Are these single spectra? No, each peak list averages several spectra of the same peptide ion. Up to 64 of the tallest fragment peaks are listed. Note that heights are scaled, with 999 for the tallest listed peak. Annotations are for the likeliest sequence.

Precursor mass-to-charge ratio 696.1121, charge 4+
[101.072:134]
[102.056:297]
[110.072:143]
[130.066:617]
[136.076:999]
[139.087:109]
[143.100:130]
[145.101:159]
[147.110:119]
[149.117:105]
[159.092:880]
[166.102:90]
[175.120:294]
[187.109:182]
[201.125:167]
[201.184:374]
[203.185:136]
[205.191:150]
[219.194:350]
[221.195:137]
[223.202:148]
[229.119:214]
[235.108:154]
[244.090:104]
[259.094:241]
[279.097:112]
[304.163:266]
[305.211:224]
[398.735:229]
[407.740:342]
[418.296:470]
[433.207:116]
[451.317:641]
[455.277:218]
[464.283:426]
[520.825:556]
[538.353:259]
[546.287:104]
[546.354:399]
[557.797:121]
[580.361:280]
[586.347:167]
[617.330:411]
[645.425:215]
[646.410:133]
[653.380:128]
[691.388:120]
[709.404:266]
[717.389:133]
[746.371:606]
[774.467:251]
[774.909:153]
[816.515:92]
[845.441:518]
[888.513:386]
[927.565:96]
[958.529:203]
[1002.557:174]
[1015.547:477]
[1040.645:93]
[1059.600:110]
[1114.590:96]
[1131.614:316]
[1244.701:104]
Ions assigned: 451.317 (y1+) | 580.361 (y2+) | 709.404 (y3+) | 407.740 (b5++) | 927.565 (b6+) | 464.283 (b6++) | 1040.645 (b7+) | 520.825 (b7++) | 586.347 (b8++) | 717.389 (b10++) | 774.909 (b11++) | 691.388 (y3-H2O+) | 398.735 (b5-H2O++) | 455.277 (b6-H2O++) | 102.056 (imm. E) | 110.072 (imm. H) | 136.076 (imm. Y) | 305.211 (intact tag)
First choice: [iTRAQ8plex]-ALSHTLLMFDN[Deamidated]FYDVEEK[iTRAQ8plex], probability 0.98
Formula: C113[13C]14H193N27[15N]2O38S
Calculated mass: 2780.4192 Da
Intensity explained: 33%
Bond coverage: 9 of 17
From protein: Aconitate hydratase B (acnB, P36683)
Species: Escherichia coli

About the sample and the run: Material from Escherichia coli was analysed. Fragmentation was done with HCD.